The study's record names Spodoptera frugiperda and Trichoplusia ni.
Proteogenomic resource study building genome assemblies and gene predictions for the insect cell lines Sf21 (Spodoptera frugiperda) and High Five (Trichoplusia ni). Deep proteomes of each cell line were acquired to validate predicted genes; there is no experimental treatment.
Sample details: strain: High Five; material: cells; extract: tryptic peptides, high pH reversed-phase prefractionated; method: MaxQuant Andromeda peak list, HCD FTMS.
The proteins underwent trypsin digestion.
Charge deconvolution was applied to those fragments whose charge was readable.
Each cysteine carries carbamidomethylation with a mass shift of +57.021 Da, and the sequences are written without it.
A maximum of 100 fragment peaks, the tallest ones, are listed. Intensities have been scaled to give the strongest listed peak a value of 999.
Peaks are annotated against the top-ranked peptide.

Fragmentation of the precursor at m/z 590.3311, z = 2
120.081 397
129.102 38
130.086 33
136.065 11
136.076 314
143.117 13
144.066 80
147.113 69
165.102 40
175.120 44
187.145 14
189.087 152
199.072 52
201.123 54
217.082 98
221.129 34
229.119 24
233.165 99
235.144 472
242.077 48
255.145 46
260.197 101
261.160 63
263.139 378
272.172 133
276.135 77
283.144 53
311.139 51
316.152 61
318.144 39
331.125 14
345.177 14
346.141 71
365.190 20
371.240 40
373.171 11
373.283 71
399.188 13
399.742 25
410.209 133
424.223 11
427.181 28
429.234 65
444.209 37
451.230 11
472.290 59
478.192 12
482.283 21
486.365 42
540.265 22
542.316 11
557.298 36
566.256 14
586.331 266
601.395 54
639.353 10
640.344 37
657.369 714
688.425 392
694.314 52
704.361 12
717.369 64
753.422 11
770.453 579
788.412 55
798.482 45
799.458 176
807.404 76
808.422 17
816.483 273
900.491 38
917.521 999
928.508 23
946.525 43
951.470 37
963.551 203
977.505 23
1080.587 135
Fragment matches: {"175.120": "y1", "272.172": "y2", "371.240": "y3", "472.290": "y4", "586.331": "y5", "657.369": "y6", "770.453": "y7", "917.521": "y8", "1080.587": "y9", "263.139": "b2", "410.209": "b3", "255.145": "y2-NH3", "639.353": "y6-H2O", "640.344": "y6-NH3", "753.422": "y7-NH3", "900.491": "y8-NH3", "235.144": "a2", "201.123": "internal TV", "233.165": "internal FL-CO", "261.160": "internal FL", "283.144": "internal YF-CO", "311.139": "internal YF", "424.223": "internal YFL", "120.081": "imm(F)", "136.076": "imm(Y)"}
Candidate: VYFLANTVPR
Probability correct: 0.99
Chemical formula: C56H86N14O14
Matched intensity: 63%
Bonds covered: 9 of 9
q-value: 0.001